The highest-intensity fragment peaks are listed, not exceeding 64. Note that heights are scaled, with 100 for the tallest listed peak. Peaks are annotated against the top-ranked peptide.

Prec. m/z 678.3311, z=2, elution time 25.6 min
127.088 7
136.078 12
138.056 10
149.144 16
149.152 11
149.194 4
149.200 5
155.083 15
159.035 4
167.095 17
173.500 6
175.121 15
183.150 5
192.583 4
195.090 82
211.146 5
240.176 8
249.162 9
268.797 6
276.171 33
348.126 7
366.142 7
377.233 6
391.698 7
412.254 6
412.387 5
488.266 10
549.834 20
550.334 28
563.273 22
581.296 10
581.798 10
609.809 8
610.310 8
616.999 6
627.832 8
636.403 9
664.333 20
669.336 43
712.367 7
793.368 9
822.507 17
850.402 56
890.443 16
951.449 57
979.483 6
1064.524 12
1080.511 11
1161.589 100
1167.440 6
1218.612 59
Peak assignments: internal GP-CO at 127.088, internal GP at 155.083, a2 at 167.095, y1 at 175.121, internal PL-CO at 183.150, b2 at 195.090, internal PL at 211.146, y2 at 276.171, b5-H2O at 488.266, y11^2+ at 581.296, y11^2+ isotope at 581.798, y12^2+ at 609.809, y12^2+ isotope at 610.310, y6 at 664.333, p-H2O^2+ at 669.336, y7 at 793.368, b9 at 850.402, b10 at 951.449, y10 at 1064.524, b11 at 1080.511, y11 at 1161.589, y12 at 1218.612
Candidate peptides:
- HGPLTGEGTTETR (prob. 99%)
PTMs: none; Elemental formula: C55H90N18O22; Theoretical neutral mass: 1354.6477 Da; Mass error: -0.0 ppm; Intensity explained: 68%; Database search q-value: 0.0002; Order taken from the database: L4-G6, G8-T9

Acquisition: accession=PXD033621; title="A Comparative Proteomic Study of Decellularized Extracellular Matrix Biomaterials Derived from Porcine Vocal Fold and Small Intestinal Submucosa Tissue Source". The sample was taken from Sus scrofa. Experimental condition: material: small intestinal submucosa; treatment: decellularized (commercial). Enzymatic digestion was performed using trypsin. Acquired on Orbitrap Fusion.